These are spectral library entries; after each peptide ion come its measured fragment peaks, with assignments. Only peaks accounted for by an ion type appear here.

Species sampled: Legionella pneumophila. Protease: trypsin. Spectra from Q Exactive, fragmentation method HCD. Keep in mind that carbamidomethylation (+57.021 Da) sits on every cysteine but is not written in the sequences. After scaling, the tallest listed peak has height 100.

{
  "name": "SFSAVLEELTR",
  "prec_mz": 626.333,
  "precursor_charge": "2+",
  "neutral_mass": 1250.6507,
  "data": [[207.113, 100, "a2"], [760.420, 81, "y6"], [1017.558, 64, "y9"], [859.488, 47, "y7"], [647.337, 40, "y5"], [235.108, 37, "b2"], [304.129, 29, "b3-18"], [375.166, 27, "b4-18"], [120.081, 26, "F immonium"], [930.526, 23, "y8"], [518.293, 20, "y4"], [322.140, 13, "b3"], [175.119, 12, "y1"], [258.145, 10, "int. SAV"], [393.176, 10, "b4"], [243.134, 10, "int. LE"], [159.077, 9, "int. SA"], [413.239, 8, "int. AVLE"], [284.197, 8, "int. AVL"], [474.235, 8, "b5-18"], [342.202, 8, "int. VLE"], [276.167, 7, "y2"], [185.165, 7, "int. VL-28"], [213.160, 7, "int. VL"], [143.118, 6, "int. AV-28"], [171.113, 6, "int. AV"], [240.134, 6, "int. SAV-18"], [389.251, 5, "y3"], [131.082, 3, "int. SA-28"], [102.055, 2, "E immonium"], [187.144, 2, "int. LT-28"], [215.139, 2, "int. LT"]]
}
Estimated probability: 0.99